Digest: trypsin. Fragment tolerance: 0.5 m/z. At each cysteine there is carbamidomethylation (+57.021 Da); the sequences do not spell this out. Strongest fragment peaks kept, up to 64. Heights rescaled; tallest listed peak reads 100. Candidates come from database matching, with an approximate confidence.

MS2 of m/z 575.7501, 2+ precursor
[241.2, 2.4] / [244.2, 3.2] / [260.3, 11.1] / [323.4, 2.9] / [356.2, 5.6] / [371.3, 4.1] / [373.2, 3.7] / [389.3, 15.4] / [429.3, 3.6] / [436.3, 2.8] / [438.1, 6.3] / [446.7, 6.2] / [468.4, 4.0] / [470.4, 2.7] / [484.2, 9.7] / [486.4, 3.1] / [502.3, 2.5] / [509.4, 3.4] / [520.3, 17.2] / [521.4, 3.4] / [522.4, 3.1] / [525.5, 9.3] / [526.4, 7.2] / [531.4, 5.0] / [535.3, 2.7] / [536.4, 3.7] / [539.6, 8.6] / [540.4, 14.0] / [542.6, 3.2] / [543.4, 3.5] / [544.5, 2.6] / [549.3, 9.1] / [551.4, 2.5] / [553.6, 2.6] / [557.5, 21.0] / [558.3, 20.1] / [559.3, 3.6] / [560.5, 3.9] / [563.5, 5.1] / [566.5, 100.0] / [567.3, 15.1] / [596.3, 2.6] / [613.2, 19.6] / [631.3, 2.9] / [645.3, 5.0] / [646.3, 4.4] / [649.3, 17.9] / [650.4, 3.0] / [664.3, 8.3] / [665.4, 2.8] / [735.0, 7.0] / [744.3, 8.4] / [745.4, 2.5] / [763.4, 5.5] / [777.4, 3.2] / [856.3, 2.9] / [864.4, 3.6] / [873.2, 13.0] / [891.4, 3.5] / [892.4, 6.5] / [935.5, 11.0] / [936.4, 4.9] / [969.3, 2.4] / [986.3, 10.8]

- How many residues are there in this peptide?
  It has 9 residues.

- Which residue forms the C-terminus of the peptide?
  K, that is, lysine.

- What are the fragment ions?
  260.3 (y2), 371.3 (y3-H2O), 389.3 (y3 or y6++), 484.2 (b4-H2O), 520.3 (y4), 521.4 (y4 isotope), 566.5 (parent-H2O++), 613.2 (b5-H2O), 649.3 (y5), 650.4 (y5 isotope), 744.3 (b6-H2O), 777.4 (y6), 873.2 (b7-H2O), 891.4 (b7), 892.4 (y7)

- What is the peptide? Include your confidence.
  EEDQEMELK
Estimated probability: 99%
Other candidates: none

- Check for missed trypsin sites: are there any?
  No, none.